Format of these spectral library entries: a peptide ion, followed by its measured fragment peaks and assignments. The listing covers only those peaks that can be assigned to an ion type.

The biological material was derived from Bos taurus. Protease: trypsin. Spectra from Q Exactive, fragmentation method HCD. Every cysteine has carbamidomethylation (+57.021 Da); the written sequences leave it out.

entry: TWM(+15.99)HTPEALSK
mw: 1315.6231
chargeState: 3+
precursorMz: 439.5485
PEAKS
147.113 100 y1+
159.092 30 imm(W)
201.124 30 y4-NH3++
234.145 45 y2+
260.141 60 a2+
506.250 33 y9-H2O++
515.258 32 y9++
644.362 84 y6+
745.409 30 y7+
Reliability: 0.99